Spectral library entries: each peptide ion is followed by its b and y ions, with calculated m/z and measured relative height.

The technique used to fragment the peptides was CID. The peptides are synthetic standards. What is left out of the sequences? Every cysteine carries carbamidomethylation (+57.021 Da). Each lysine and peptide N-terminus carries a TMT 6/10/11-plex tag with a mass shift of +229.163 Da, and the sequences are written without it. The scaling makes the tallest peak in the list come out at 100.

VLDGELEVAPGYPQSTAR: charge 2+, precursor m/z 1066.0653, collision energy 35
{329.239, 9} b1
{434.236, 4} y4
{442.323, 10} b2
{557.350, 86} b3
{562.294, 1} y5
{614.371, 4} b4
{659.347, 22} y6
{743.414, 26} b5
{787.894, 2} y15++
{822.410, 3} y7
{856.498, 20} b6
{879.432, 7} y8
{976.485, 100} y9
{985.540, 58} b7
{1047.522, 46} y10
{1084.609, 43} b8
{1146.590, 30} y11
{1155.646, 77} b9
{1252.699, 2} b10
{1275.633, 18} y12
{1309.720, 3} b11
{1388.717, 18} y13
{1472.783, 16} b12
{1517.759, 3} y14
{1569.836, 2} b13
{1574.781, 51} y15
{1689.808, 8} y16
{1802.892, 12} y17
{1957.012, 2} b17

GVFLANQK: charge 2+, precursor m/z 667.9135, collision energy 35
{287.192, 35} b1
{376.276, 43} y1
{386.260, 59} b2
{475.287, 2} y6++
{504.334, 32} y2
{533.328, 78} b3
{618.377, 83} y3
{646.413, 98} b4
{689.414, 95} y4
{717.450, 55} b5
{802.498, 59} y5
{831.493, 32} b6
{949.567, 100} y6
{959.551, 28} b7
{1048.635, 15} y7

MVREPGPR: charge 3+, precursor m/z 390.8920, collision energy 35
{175.119, 10} y1
{213.627, 12} y4++
{272.172, 5} y2
{308.694, 51} b3++
{329.193, 12} y3
{356.198, 2} y6++
{361.211, 15} b1
{373.215, 51} b4++
{405.733, 5} y7++
{421.741, 5} b5++
{426.246, 100} y4
{450.252, 44} b6++
{460.279, 20} b2
{498.779, 17} b7++
{555.289, 10} y5

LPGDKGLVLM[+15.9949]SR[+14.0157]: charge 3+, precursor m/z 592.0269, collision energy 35
{343.254, 14} b1
{485.310, 2} b5++
{513.821, 2} b6++
{536.286, 1} y4
{570.363, 100} b7++
{581.863, 8} y8++
{612.355, 15} b4
{619.897, 9} b8++
{676.439, 7} b9++
{716.413, 35} y11++
{749.957, 3} b10++
{793.473, 3} b11++

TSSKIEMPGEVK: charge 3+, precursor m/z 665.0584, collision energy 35
{331.218, 3} b1
{376.276, 16} y1
{379.734, 8} y5++
{418.250, 6} b2
{431.774, 16} b4++
{445.254, 3} y6++
{475.344, 24} y2
{488.316, 17} b5++
{505.282, 1} b3
{552.837, 100} b6++
{604.387, 22} y3
{618.357, 73} b7++
{695.394, 4} b9++
{744.947, 4} y9++
{758.461, 74} y5
{759.916, 41} b10++
{788.463, 4} y10++
{809.450, 8} b11++
{831.979, 11} y11++
{862.540, 1} b4
{889.501, 27} y6
{975.624, 1} b5
{1018.544, 5} y7
{1104.667, 5} b6
{1131.628, 3} y8
{1235.707, 7} b7

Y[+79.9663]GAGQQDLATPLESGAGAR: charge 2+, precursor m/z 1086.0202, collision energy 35
{374.215, 1} y4
{431.236, 4} y5
{473.200, 6} b1
{518.268, 17} y6
{530.221, 3} b2
{601.258, 5} b3
{629.325, 2} y13++
{647.311, 6} y7
{658.280, 3} b4
{760.395, 2} y8
{786.339, 10} b5
{857.448, 64} y9
{914.397, 14} b6
{958.495, 31} y10
{1029.532, 100} y11
{1142.508, 82} b8
{1213.545, 26} b9
{1257.643, 9} y13
{1314.593, 5} b10
{1385.702, 5} y14
{1513.760, 1} y15
{1524.730, 4} b12
{1570.782, 6} y16
{1641.819, 2} y17
{1653.772, 8} b13
{1698.841, 7} y18
{1868.863, 1} b16
{1996.922, 3} b18

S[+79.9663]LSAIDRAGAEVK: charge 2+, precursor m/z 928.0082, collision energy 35
{376.276, 42} y1
{397.169, 7} b1
{475.344, 23} y2
{480.295, 8} y7++
{510.253, 2} b2
{526.771, 2} b7++
{537.809, 1} y8++
{562.289, 2} b8++
{597.285, 2} b3
{604.387, 8} y3
{626.318, 3} b10++
{629.869, 3} y10++
{668.322, 4} b4
{673.385, 6} y11++
{675.424, 3} y4
{729.927, 20} y12++
{732.445, 13} y5
{740.374, 52} b12++
{781.406, 8} b5
{803.482, 11} y6
{896.433, 71} b6
{959.584, 100} y7
{1052.534, 6} b7
{1074.610, 11} y8
{1123.571, 5} b8
{1180.593, 3} b9
{1187.695, 8} y9
{1251.630, 3} b10
{1258.732, 9} y10
{1345.764, 7} y11
{1380.672, 11} b11
{1458.848, 11} y12
{1479.741, 12} b12

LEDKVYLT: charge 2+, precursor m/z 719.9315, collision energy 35
{343.254, 4} b1
{472.297, 21} b2
{495.281, 17} y4
{522.329, 30} b5++
{587.324, 44} b3
{603.860, 90} b6++
{660.402, 100} b7++
{852.539, 34} y5
{944.582, 1} b4
{967.566, 6} y6
{1043.650, 2} b5
{1096.609, 7} y7
{1206.714, 2} b6